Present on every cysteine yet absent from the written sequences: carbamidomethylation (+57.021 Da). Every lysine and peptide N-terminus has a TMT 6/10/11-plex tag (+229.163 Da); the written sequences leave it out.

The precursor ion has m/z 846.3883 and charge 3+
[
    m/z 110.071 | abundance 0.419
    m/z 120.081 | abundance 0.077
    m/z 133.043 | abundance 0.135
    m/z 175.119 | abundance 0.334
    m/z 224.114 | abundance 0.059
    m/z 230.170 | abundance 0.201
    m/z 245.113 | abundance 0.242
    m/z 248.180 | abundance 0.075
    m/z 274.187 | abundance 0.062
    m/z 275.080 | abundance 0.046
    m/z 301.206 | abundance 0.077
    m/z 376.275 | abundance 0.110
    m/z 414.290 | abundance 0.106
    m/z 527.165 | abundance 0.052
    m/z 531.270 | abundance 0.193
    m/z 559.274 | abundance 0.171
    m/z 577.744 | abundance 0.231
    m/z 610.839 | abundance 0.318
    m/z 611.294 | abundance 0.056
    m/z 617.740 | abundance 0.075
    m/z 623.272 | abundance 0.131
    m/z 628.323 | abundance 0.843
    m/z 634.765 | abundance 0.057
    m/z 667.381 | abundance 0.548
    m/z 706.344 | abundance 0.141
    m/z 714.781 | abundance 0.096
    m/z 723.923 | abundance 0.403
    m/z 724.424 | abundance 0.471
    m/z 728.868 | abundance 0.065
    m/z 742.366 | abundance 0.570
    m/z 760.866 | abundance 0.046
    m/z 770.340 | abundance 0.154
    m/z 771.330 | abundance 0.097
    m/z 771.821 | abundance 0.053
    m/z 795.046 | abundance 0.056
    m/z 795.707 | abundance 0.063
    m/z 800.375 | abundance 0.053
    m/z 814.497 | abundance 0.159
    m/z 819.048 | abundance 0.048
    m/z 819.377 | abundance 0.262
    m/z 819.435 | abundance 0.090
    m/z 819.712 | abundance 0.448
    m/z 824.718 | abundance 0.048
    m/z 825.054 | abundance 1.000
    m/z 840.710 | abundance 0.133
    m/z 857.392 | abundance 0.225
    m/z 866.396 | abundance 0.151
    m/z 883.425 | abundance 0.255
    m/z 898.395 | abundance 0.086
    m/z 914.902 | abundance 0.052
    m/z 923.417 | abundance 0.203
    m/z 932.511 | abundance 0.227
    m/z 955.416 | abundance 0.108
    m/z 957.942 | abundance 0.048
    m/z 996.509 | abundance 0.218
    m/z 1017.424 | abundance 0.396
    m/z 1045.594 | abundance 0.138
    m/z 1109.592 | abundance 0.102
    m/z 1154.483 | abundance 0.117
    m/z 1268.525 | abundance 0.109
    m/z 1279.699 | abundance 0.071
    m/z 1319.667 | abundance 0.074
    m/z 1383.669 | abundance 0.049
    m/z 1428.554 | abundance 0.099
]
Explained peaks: 175.119 [y1 +R], 274.187 [y2 +V], 531.270 [y4 +PC], 628.323 [y5 +P], 742.366 [y6 +N], 857.392 [y7 +D], 1017.424 [y8 +C], 1154.483 [y9 +H], 577.744 [y9²⁺], 1268.525 [y10 +N], 634.765 [y10²⁺], 1428.554 [y11 +C], 714.781 [y11²⁺], 771.330 [y12²⁺ +L], 957.942 [y15²⁺ +FLL], 623.272 [b3 +M(ox)MD], 770.340 [b4 +F], 883.425 [b5 +L], 996.509 [b6 +L], 1109.592 [b7 +L], 1383.669 [b9 +CN], 760.866 [b10²⁺ +H], 898.395 [b12²⁺ +CD], 955.416 [b13²⁺ +N], 611.294 [y5-NH3], 559.274 [b3-CH4SO], 706.344 [b4-CH4SO], 932.511 [b6-CH4SO], 1045.594 [b7-CH4SO], 1319.667 [b9-CH4SO], 825.054 [prec-CH4SO³⁺], 840.710 [prec-NH3³⁺], 275.080 [int CN], 527.165 [int NHCD], 110.071 [Imm-H], 120.081 [Imm-F], 133.043 [Imm-C(cam)], 230.170 [tag ion]
ID: M(ox)MDFLLLCNHCDNPPCVR [tentative, 60%]; MM(ox)DFLLLCNHCDNPPCVR [tentative, 40%]
Localization is not certain.
Neutral mass: 2536.143 Da

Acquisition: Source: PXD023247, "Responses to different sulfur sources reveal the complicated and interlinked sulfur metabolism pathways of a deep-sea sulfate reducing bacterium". Organism of origin: Oceanidesulfovibrio marinus. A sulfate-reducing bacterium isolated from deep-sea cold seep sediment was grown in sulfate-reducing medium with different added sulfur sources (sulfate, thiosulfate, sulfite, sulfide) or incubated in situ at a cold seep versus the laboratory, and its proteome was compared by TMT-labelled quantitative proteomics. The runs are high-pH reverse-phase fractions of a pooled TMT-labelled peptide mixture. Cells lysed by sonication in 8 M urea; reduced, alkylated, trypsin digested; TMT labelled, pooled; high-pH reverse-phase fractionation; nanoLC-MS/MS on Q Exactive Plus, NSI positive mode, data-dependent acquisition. Sample details: run type: fraction series; strain: CS1; material: cells. The proteins were cleaved with trypsin. MS2 spectra: HCD, acquired on Q Exactive Plus.